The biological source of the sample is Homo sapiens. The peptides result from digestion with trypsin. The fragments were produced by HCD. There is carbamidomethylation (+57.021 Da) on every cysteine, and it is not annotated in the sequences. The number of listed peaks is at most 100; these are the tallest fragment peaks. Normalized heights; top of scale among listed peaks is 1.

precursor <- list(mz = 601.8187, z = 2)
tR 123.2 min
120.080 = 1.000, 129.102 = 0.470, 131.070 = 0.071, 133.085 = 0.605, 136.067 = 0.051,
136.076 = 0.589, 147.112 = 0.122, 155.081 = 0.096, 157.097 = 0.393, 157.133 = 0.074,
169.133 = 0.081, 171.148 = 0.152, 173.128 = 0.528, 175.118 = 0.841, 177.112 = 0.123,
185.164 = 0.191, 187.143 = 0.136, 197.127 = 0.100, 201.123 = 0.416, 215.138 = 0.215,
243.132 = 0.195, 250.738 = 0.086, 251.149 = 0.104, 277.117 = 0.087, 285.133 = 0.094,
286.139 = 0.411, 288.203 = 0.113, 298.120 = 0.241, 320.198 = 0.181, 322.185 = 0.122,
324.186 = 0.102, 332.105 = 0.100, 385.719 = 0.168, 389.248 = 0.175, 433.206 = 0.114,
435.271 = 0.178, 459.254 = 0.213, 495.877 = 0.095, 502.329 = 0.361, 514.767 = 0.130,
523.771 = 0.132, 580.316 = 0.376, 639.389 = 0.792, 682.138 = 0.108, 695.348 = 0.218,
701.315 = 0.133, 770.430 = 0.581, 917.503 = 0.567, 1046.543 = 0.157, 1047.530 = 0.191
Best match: (carb)-LEFMHILTR - 0.99
Chemical formula: C54H87N15O14S
Calculated mass: 1201.6278 Da
Precursor error: -4.1 ppm
Explained intensity: 58%
Bond coverage: 7 of 8
Protein: Caspase-3 (CASP3, P42574)
Location: 230-238
Organism: Homo sapiens
Peak assignments: {"Imm-F": 120.080, "a1": 129.102, "b1": 157.097, "y1": 175.118, "int LT-CO": 187.143, "int LT-H2O": 197.127, "int LT": 215.138, "int HI": 251.149, "int EF": 277.117, "b2": 286.139, "y5²⁺": 320.198, "y6²⁺": 385.719, "y3": 389.248, "b3": 433.206, "y7²⁺": 459.254, "y4": 502.329, "b8²⁺": 514.767, "y8²⁺": 523.771, "y5": 639.389, "b5": 701.315, "y6": 770.430, "y7": 917.503, "y8": 1046.543}